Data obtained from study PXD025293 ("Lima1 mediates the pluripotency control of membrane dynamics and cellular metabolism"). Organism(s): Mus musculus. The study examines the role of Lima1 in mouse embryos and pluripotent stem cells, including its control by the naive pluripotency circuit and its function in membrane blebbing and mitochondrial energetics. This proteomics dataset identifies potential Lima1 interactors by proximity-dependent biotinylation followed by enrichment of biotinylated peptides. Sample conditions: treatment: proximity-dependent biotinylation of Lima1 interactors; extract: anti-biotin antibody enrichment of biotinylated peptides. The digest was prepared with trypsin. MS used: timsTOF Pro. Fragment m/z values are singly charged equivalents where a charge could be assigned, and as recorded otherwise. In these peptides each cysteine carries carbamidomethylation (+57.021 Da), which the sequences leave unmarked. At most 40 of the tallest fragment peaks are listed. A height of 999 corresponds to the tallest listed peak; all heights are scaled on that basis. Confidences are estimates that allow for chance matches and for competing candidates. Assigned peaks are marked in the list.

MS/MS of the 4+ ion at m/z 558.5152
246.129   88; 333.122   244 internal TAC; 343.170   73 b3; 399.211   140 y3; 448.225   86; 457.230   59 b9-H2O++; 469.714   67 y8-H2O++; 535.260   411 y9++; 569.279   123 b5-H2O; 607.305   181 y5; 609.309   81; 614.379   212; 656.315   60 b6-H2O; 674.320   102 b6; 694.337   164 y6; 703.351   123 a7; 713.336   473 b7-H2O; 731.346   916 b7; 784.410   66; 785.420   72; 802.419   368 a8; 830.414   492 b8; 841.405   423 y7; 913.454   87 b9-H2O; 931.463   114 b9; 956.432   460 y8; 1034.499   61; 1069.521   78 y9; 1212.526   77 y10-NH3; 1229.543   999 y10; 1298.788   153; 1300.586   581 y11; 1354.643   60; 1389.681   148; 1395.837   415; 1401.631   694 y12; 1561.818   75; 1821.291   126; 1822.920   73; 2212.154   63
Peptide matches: {"EGRPFSGVTACLDFSAHSHR": 0.99}
Elemental formula: C95H143N31O30S
Theoretical neutral mass: 2230.0338 Da
Precursor error: -0.9 ppm
Intensity explained: 81%
Source protein: Methylcytosine dioxygenase TET2 (Tet2, Q4JK59)
Protein's organism: Mus musculus
Observed mass: 2230.032 Da
Stretches of unproven order: E1-R3, P4-S6, A16-H17, S18-R20